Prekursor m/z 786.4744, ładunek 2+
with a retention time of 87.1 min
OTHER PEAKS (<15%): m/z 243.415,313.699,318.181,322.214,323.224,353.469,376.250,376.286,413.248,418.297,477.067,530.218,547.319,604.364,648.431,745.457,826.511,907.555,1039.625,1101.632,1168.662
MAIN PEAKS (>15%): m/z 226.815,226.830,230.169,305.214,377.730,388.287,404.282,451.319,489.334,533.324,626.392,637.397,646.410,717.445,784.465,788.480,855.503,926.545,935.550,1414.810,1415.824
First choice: (tmtpro)-VELAAFWK(tmtpro)
Confidence in the match: 99%
Elemental formula: C64[13C]14H120N12[15N]4O17; Theoretical neutral mass: 1570.9368 Da; Mass error: -1.7 ppm; Share of listed intensity explained: 44%; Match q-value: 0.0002; Protein match: STAS/SEC14 domain-containing protein (Bd0310, Q6MQZ1); Location: 76-83; Taxon: Bdellovibrio bacteriovorus; Order taken from the database: none
Annotation: intact tag at 305.21, a1 at 376.29, b1 at 404.28, y1 at 451.32, b2 at 533.32, y2 at 637.40, b3 at 646.41, b4 at 717.45, y3 at 784.47, b5 at 788.48, y4 at 855.50, a6 at 907.56, y5 at 926.55, b6 at 935.55, y6 at 1039.63, y7 at 1168.66

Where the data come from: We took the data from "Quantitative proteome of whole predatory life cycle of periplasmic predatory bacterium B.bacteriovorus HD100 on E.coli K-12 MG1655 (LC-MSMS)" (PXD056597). organism=Bdellovibrio bacteriovorus HD100. Conditions of this sample: strain: HD100 and K-12 MG1655; material: cell pellet; genotype: wild type; medium: Ca/HEPES buffer. Peptides were produced with trypsin as the protease. Data acquired on Orbitrap Fusion Lumos.